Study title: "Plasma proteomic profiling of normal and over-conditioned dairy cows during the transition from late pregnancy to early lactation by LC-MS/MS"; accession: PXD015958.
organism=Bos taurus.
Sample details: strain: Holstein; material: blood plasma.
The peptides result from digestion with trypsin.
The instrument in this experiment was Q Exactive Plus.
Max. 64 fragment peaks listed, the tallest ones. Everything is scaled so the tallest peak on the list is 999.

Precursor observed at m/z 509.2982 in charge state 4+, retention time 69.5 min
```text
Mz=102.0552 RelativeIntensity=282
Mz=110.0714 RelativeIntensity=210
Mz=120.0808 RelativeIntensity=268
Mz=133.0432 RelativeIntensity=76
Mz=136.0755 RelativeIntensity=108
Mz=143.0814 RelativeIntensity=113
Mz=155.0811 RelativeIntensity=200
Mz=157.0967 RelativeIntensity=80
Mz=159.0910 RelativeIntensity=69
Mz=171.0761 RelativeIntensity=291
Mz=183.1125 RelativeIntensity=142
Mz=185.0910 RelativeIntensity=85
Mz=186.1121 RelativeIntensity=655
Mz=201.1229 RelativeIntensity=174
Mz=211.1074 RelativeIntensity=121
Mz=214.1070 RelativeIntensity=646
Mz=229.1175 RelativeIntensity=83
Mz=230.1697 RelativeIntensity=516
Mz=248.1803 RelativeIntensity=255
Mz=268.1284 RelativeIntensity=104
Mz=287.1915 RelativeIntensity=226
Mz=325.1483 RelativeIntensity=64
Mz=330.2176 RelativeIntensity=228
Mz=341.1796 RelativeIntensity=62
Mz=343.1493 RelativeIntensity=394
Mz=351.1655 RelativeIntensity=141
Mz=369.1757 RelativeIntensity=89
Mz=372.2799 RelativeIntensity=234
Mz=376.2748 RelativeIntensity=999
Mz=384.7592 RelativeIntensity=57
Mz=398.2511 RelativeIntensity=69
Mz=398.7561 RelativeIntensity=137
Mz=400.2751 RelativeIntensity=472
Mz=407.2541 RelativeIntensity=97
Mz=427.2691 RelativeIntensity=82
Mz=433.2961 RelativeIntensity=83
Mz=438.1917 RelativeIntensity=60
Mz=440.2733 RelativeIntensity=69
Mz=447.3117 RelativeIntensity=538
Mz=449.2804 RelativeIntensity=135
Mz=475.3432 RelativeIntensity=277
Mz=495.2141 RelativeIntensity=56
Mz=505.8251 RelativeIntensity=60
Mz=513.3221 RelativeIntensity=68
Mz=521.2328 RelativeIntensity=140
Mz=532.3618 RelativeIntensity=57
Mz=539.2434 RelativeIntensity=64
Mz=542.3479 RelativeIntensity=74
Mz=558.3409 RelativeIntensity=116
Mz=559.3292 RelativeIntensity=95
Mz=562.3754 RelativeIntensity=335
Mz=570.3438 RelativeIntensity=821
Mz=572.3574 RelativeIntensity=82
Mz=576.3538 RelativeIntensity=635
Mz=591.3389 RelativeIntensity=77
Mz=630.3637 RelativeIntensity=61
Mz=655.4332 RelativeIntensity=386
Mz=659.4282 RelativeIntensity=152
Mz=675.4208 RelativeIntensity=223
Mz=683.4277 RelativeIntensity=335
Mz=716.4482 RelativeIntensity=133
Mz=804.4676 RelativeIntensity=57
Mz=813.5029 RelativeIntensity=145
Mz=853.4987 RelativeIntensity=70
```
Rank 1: [+229.1629]-GIP[+15.9949]GLP[+15.9949]GPP[+15.9949]GTPGPSVK[+229.1629]
Confidence: favoured, 70%
Runners-up: none close
Neutral mass: 2033.164 Da
Assigned peaks:
| m/z | ion |
|---|---|
| 376.2748 | y1 |
| 475.3432 | y2 |
| 562.3754 | y3 |
| 659.4282 | y4 |
| 330.2176 | y4++ |
| 716.4482 | y5 |
| 813.5029 | y6 |
| 407.2541 | y6++ |
| 591.3389 | y10++ |
| 287.1915 | b1 |
| 400.2751 | b2 |
| 513.3221 | b3 |
| 570.3438 | b4 |
| 683.4277 | b5 |
| 853.4987 | b7 |
| 398.2511 | y6-H2O++ |
| 372.2799 | a2 |
| 542.3479 | a4 |
| 655.4332 | a5 |
| 268.1284 | internal P[+15.9949]GP |
| 325.1483 | internal GPP[+15.9949]G |
| 341.1796 | internal GLP[+15.9949]G |
| 369.1757 | internal PP[+15.9949]GT |
| 539.2434 | internal P[+15.9949]GPP[+15.9949]GT |
| 230.1697 | cleaved tag |